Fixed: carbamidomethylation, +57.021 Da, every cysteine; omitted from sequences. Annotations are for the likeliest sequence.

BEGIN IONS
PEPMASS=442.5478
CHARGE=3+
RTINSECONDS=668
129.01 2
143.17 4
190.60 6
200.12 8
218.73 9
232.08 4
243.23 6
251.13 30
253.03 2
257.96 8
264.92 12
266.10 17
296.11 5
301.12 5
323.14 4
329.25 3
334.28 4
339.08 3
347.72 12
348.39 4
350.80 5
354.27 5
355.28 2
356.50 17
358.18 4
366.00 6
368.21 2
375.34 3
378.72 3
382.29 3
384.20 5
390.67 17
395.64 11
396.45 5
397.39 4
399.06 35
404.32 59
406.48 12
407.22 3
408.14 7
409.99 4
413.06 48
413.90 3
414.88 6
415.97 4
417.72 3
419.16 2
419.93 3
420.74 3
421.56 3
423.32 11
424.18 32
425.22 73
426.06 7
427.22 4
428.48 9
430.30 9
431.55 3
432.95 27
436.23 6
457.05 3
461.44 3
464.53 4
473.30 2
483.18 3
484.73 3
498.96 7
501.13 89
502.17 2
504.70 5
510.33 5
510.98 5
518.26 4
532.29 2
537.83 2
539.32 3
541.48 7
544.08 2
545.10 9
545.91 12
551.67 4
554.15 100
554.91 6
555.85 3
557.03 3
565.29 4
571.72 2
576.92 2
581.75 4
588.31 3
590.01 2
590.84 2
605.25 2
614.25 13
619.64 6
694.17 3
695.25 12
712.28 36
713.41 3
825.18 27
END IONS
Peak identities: y4 404.32, y5 501.13, y5++ 251.13, y6 614.25, y11++ 554.15, b7 712.28, b7++ 356.50, b8 825.18, b7-H2O++ 347.72, b3-H2O or y3-NH3 257.96, b4 or b8++ 413.06, y5 M+1 502.17, b7 M+1 713.41
Candidate: SMGHNGQIPEGAK [near certain, 99%]
Modified residues: none
Chemical formula: C54H88N18O19S
Intensity explained: 43%
Bonds covered: 4 of 12
Species: Trichococcus patagoniensis
Precursor neutral mass: 1324.622 Da
Order taken from the database: S1-M2, G3-Q7, E10-K13

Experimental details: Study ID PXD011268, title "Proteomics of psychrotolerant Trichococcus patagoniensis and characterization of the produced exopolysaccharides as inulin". The sample was taken from Trichococcus patagoniensis. Experimental condition: strain: DSM 18806T; material: cells; treatment: growth at 30 °C; extract: French press lysate, in-gel tryptic digest; fraction: gel slice b. Cleaved with trypsin. Measured on LTQ Orbitrap (CID). The fragment scans are low resolution (about ±0.5 m/z).